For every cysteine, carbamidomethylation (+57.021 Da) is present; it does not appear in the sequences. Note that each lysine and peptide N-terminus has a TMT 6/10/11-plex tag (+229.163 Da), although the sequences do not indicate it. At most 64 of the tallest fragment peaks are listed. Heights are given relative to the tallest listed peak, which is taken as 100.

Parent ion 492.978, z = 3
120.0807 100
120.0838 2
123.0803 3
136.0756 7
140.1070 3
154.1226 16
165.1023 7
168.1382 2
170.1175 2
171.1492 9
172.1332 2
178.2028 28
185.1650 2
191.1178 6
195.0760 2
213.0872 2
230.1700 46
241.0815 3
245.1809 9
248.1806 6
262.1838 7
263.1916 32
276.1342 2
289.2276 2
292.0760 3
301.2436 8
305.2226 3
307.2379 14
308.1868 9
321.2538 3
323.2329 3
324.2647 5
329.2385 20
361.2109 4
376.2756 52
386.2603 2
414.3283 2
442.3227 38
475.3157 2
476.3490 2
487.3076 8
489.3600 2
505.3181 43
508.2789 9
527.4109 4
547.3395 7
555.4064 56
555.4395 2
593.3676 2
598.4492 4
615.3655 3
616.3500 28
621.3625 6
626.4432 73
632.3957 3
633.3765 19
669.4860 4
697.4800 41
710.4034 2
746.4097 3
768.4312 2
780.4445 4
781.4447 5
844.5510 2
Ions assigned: 376.2756 (y1 +K), 505.3181 (y2 +E), 633.3765 (y3 +Q), 780.4445 (y4 +F), 329.2385 (b1 +V), 442.3227 (b2 +L), 555.4064 (b3 +L), 626.4432 (b4 +A), 697.4800 (b5 +A), 844.5510 (b6 +F), 487.3076 (y2-18), 615.3655 (y3-18), 616.3500 (y3-17), 308.1868 (y3-18^2), 301.2436 (a1), 414.3283 (a2), 527.4109 (a3), 598.4492 (a4), 669.4860 (a5), 276.1342 (internal FQ), 120.0807 (Imm-F), 230.1700 (intact tag)
Best hit: VLLAAFQEK (confident, 99%)
Formula: C64[13C]8H119N13[15N]2O17; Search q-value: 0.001; Protein: Protein mono-ADP-ribosyltransferase PARP9 (Parp9, Q8CAS9); Position in protein: 685-693; Species: Mus musculus; Observed mass: 1475.912 Da

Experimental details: The specimen is from Mus musculus. The sample: run type: fraction series; material: liver; genotype: Hlcs floxed; time: 24 h fasted; tmt mix: eGFP-injected control and iCre-injected Hlcs liver knockout; fraction: 24. Cleavage enzyme: trypsin. Fragmentation by HCD; spectra measured on Orbitrap Fusion Lumos.